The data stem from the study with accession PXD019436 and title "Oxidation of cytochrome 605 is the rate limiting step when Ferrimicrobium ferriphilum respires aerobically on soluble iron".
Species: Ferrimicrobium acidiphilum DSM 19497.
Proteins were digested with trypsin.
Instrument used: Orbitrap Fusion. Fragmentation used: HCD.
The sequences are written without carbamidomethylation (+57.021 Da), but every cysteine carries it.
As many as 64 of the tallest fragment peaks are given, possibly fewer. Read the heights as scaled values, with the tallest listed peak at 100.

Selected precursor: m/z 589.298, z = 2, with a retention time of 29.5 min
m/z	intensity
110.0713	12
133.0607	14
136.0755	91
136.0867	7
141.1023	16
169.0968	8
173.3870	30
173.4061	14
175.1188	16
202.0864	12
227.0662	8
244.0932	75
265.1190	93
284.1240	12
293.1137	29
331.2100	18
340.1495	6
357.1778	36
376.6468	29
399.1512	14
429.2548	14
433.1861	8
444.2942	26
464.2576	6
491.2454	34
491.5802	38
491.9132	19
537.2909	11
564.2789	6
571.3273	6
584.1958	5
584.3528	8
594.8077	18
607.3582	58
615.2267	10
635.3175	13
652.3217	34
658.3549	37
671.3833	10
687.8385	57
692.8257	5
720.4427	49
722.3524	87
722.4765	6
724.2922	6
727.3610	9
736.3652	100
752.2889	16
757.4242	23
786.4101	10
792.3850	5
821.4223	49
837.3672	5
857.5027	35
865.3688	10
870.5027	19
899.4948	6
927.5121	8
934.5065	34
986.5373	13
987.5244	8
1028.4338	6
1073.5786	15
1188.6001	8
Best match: DQLVSALM(ox)ER (0.99)
Share of listed intensity explained: 28% | Bonds covered: 6 of 9 | Source protein: Phosphoenolpyruvate carboxykinase [GTP] (pckG, A0A0D8FW99) | Organism: Ferrimicrobium acidiphilum | Observed mass: 1176.581 Da | Residues the ladder does not order: D1-Q2, L7-E9
Marked peaks:
| m/z | ion |
|---|---|
| 175.1188 | y1 |
| 227.0662 | b2-NH3 |
| 244.0932 | b2 |
| 340.1495 | b3-NH3 |
| 357.1778 | b3 |
| 433.1861 | y3-H2O |
| 564.2789 | y4 |
| 635.3175 | y5 |
| 658.3549 | y6-CH4SO |
| 722.3524 | y6 |
| 757.4242 | y7-CH4SO |
| 821.4223 | y7 |
| 870.5027 | y8-CH4SO |
| 934.5065 | y8 |
Probable second peptide in the scan: YEPADDSEHLYLGVR (3+), giving b2 293.1137, y3 331.2100, y4 444.2942, y5 607.3582, y6 720.4427, y7 857.5027, y8 986.5373, y9 1073.5786, y10 1188.6001